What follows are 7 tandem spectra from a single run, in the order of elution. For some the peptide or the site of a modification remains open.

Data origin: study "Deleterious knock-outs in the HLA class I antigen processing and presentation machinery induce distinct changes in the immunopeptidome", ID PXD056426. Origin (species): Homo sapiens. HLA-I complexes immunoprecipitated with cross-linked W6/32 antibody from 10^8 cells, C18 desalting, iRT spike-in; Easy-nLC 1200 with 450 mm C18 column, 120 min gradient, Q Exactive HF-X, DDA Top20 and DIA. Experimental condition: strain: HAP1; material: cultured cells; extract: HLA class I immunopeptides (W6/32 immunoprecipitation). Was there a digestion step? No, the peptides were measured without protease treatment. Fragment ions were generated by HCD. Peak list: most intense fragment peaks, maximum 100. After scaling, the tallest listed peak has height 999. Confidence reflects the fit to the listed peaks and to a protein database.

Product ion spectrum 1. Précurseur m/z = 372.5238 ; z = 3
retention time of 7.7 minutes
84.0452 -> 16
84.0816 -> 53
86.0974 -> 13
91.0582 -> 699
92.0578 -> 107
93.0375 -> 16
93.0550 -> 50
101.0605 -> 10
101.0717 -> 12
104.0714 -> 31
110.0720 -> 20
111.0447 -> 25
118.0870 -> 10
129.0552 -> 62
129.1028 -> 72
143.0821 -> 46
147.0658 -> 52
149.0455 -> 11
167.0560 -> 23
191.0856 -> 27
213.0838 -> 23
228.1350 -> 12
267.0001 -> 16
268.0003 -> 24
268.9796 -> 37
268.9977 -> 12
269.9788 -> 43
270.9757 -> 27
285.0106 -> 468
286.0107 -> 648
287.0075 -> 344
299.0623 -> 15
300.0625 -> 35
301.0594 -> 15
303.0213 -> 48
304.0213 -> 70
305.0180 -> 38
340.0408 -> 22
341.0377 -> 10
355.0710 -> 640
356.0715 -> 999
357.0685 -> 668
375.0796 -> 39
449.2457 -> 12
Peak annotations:
- y1, 118.0870
- y7 2+, 449.2457
- y2-H2O, 228.1350
- a2, 191.0856
- imm. E-H2O, 84.0452
- imm. K-NH3, 84.0816
- imm. Q, 101.0717
- imm. H, 110.0720
Best match: SMKEKEHQV (very low)
Measured neutral mass: 1114.550 Da

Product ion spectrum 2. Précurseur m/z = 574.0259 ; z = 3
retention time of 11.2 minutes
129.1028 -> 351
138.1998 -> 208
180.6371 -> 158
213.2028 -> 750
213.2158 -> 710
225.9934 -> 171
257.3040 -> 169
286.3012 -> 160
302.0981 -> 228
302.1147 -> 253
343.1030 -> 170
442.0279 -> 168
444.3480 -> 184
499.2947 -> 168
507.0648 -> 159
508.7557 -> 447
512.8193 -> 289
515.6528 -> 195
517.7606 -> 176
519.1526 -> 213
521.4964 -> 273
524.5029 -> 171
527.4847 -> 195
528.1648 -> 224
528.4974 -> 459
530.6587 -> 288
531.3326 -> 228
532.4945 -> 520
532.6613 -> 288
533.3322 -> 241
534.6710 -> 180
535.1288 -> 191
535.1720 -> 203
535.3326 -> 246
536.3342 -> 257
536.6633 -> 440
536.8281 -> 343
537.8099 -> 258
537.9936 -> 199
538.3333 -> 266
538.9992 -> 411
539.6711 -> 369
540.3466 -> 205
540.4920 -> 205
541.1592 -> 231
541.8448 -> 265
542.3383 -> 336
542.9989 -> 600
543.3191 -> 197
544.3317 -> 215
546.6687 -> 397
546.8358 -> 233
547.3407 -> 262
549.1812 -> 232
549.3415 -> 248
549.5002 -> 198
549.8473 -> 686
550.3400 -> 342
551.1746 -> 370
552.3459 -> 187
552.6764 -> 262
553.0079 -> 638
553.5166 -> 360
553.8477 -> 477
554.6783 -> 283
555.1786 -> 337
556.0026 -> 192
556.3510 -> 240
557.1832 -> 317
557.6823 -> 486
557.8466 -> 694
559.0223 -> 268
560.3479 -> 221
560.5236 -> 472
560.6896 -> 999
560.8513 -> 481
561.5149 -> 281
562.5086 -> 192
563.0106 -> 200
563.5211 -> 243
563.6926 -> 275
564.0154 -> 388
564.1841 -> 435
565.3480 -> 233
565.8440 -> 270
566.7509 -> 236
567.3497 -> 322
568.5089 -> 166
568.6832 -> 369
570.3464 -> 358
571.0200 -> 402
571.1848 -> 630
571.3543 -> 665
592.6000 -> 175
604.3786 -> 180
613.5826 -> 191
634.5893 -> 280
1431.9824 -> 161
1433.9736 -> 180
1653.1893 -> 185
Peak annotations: nothing assigned
Best match: unknown
Measured neutral mass: 1719.056 Da

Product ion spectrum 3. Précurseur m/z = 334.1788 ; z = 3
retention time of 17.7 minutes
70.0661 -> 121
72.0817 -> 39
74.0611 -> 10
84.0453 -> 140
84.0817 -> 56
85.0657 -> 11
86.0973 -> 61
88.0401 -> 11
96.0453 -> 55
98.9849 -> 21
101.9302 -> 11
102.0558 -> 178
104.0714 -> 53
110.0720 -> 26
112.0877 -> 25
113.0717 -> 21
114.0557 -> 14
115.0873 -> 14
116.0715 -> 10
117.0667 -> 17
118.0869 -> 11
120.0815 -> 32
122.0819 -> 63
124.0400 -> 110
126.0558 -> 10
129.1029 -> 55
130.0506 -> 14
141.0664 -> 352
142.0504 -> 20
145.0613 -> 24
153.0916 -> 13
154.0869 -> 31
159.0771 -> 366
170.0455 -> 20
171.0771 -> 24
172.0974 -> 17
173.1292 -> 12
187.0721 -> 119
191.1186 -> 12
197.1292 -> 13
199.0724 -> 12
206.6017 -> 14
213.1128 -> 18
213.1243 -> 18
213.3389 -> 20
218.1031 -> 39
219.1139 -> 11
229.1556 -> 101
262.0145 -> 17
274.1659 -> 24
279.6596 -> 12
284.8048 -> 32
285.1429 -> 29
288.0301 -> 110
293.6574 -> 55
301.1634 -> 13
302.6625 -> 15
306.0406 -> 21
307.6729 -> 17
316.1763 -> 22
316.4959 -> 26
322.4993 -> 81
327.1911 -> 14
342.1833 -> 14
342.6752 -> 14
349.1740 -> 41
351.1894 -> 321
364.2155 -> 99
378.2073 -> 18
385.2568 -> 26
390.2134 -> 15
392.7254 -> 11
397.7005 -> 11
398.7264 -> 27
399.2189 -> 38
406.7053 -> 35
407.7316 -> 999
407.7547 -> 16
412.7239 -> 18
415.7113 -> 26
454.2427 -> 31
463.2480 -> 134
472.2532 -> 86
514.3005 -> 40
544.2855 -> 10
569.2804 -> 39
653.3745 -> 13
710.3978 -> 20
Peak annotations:
- y2, 229.1556
- y3, 385.2568
- y4, 514.3005
- y6 2+, 364.2155
- y7 2+, 407.7316
- y8 2+, 472.2532
- b2, 187.0721
- y5-NH3, 653.3745
- y5-NH3 2+, 327.1911
- y6-NH3, 710.3978
- y7-H2O 2+, 398.7264
- y7-NH3 2+, 399.2189
- y8-H2O 2+, 463.2480
- a2, 159.0771
- int. SG-CO, 117.0667
- int. SG, 145.0613
- int. SGR, 301.1634
- imm. P, 70.0661
- imm. E-H2O, 84.0453
- imm. L/I, 86.0973
- imm. E, 102.0558
- imm. R-NH3, 112.0877
Best match: GESGRERPL (fairly high)
Modified residues: none; Chemical formula: C40H69N15O15; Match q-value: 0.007; Measured neutral mass: 999.515 Da

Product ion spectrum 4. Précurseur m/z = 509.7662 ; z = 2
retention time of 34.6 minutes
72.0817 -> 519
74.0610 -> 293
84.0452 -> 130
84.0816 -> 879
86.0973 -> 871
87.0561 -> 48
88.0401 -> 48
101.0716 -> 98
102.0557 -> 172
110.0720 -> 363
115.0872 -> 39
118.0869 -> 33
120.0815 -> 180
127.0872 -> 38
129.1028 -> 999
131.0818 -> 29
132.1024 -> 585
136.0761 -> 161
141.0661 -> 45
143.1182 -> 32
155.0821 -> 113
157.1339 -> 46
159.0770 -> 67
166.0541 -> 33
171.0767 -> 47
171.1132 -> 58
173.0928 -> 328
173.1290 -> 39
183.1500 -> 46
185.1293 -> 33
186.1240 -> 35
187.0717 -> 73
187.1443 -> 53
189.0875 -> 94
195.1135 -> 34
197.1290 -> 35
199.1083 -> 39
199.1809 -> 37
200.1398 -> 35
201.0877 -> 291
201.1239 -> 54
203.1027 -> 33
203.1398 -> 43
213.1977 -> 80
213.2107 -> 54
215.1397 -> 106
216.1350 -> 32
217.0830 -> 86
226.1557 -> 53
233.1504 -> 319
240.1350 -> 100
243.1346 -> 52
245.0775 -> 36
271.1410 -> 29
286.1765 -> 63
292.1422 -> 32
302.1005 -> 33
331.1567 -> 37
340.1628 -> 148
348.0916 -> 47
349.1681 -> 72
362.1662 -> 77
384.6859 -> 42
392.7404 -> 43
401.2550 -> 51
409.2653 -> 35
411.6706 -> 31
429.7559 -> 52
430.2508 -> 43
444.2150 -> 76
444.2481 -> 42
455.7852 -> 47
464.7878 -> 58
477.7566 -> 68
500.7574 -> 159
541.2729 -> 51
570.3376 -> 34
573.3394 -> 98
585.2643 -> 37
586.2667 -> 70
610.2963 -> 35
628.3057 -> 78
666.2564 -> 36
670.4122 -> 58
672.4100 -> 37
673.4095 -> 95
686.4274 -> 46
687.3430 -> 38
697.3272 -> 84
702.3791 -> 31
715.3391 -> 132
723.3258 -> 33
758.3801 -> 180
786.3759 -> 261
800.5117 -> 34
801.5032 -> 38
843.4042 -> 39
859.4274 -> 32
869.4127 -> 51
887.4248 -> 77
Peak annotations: nothing assigned
Best match: unidentified
Measured neutral mass: 1017.518 Da

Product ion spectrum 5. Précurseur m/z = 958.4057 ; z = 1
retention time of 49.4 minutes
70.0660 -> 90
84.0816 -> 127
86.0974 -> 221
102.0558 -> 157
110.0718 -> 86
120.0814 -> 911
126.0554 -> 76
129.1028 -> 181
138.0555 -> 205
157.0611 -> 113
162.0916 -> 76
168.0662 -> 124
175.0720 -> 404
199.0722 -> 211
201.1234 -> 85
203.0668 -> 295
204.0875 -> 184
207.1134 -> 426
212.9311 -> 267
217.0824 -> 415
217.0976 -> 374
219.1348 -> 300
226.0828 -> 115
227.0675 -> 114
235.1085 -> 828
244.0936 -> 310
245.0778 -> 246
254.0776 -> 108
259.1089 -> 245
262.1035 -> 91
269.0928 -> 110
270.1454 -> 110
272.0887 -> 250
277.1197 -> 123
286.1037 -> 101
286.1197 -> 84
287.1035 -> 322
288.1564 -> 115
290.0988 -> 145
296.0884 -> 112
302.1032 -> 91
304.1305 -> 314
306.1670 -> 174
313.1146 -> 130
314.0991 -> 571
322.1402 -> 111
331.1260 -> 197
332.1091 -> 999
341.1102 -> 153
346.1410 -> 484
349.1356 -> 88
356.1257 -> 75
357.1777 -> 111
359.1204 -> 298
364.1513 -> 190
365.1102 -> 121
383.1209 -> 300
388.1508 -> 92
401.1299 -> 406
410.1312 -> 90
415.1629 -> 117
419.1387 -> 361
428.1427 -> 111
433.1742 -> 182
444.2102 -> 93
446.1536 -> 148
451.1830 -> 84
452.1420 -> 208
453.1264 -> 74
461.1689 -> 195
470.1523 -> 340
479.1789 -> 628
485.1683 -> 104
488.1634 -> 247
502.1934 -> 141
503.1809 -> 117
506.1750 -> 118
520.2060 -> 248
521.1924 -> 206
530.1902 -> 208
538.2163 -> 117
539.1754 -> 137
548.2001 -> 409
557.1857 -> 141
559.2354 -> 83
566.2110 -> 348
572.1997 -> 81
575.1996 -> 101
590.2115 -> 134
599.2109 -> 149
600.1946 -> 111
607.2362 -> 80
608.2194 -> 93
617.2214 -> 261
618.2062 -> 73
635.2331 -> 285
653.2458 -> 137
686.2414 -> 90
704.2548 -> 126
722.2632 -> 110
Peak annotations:
- y2, 219.1348
- y3, 306.1670
- b2, 235.1085
- b3, 364.1513
- b4, 479.1789
- b5, 566.2110
- b6, 653.2458
- y2-H2O, 201.1234
- y3-H2O, 288.1564
- b4-H2O, 461.1689
- b5-H2O, 548.2001
- b6-H2O, 635.2331
- b7-H2O, 722.2632
- a2, 207.1134
- a4, 451.1830
- a5, 538.2163
- int. SSS-H2O, 244.0936
- int. SSS, 262.1035
- int. DSS-H2O, 272.0887
- int. DSS, 290.0988
- int. SED-H2O, 314.0991
- int. SED, 332.1091
- int. SSSS, 349.1356
- imm. L/I, 86.0974
- imm. E, 102.0558
- imm. F, 120.0814
Best match: FSEDSSSSL (fairly high)
Modified residues: none; Chemical formula: C39H59N9O19; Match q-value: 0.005; Measured neutral mass: 957.398 Da

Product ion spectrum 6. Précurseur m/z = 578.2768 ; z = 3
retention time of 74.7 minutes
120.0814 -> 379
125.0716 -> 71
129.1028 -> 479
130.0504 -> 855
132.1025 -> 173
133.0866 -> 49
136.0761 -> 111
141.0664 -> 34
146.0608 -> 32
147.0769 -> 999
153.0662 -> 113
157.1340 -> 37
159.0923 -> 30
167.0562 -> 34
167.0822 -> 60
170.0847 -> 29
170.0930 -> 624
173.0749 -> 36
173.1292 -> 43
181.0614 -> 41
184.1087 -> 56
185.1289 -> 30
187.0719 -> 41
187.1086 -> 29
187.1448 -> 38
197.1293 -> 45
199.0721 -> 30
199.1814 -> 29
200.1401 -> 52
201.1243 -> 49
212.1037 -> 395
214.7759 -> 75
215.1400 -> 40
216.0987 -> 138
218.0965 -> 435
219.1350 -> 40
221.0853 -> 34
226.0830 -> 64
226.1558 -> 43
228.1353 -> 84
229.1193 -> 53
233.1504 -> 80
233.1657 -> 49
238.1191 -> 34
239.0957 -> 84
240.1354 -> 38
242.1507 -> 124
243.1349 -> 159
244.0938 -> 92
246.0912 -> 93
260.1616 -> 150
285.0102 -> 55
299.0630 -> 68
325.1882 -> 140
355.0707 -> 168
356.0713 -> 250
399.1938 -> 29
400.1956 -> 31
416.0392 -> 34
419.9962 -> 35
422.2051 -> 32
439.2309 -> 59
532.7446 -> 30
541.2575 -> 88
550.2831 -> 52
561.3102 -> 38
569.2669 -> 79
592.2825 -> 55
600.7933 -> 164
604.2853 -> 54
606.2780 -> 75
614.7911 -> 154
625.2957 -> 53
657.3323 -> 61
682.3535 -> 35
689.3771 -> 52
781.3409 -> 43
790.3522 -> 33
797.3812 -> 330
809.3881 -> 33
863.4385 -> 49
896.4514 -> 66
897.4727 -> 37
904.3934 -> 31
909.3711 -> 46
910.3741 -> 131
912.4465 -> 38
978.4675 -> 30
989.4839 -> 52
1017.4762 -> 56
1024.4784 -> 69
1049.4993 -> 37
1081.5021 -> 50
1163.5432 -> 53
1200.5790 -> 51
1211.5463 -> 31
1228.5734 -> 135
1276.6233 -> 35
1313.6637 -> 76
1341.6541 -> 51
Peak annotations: nothing assigned
Best match: unknown
Measured neutral mass: 1731.809 Da

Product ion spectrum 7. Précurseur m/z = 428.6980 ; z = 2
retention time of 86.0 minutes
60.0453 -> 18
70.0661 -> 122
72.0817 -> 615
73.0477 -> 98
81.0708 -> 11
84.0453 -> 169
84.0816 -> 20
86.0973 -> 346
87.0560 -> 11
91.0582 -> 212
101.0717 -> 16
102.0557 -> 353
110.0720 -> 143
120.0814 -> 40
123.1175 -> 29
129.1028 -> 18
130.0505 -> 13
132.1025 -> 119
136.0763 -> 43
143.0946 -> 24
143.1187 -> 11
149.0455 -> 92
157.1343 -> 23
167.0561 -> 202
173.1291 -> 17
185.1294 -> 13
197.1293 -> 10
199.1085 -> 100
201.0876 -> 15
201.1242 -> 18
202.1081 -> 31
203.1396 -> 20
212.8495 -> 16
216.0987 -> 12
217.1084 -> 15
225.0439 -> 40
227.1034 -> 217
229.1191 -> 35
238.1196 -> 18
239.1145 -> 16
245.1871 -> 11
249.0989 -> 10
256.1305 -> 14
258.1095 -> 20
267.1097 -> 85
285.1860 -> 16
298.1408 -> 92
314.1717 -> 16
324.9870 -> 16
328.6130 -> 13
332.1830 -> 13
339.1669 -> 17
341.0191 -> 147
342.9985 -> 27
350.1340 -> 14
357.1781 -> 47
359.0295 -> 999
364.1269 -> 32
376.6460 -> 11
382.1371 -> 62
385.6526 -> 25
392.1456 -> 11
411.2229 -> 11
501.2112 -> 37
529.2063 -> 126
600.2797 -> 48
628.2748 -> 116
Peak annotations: nothing assigned
Best match: no confident match
Measured neutral mass: 855.381 Da